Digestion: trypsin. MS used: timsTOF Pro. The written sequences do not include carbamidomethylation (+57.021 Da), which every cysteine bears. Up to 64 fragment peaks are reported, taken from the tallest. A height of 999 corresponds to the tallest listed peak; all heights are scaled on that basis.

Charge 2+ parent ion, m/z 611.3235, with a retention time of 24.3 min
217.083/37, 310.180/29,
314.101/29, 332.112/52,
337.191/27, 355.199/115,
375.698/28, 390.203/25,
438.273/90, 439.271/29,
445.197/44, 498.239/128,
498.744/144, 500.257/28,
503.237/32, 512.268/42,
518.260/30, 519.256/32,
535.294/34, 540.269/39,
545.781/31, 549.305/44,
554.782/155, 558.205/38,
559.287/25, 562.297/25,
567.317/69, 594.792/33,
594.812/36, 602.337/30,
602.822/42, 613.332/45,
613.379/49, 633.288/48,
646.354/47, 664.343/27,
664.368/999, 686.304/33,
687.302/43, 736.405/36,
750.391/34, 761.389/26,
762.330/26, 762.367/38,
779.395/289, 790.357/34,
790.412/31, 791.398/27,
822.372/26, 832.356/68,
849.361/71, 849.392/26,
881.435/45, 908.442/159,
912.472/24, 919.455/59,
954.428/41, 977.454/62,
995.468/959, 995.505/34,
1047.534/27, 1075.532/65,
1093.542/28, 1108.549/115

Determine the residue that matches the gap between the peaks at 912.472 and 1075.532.
The interval measures 163.060 and matches tyrosine (Y), residue mass 163.063.

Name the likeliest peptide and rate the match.
LLSEDPEKYK
Conf.: almost certain, 99%

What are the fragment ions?
| m/z | ion |
|---|---|
| 217.083 | internal SE |
| 310.180 | y_2 |
| 314.101 | internal SED-H2O |
| 332.112 | internal SED |
| 337.191 | internal PEK-H2O |
| 355.199 | internal PEK |
| 390.203 | y_6(2+) |
| 438.273 | y_3 |
| 445.197 | internal LSED |
| 498.239 | y_8(2+) |
| 498.744 | y_8(2+)+i |
| 518.260 | internal PEKY |
| 540.269 | b_5-H2O |
| 545.781 | y_9-H2O(2+) |
| 549.305 | y_4-H2O |
| 554.782 | y_9(2+) |
| 567.317 | y_4 |
| 646.354 | y_5-H2O |
| 664.368 | y_5 |
| 761.389 | y_6-H2O |
| 762.367 | y_6-NH3 |
| 779.395 | y_6 |
| 908.442 | y_7 |
| 912.472 | b_8 |
| 977.454 | y_8-H2O |
| 995.468 | y_8 |
| 1047.534 | a_9 |
| 1075.532 | b_9 |
| 1108.549 | y_9 |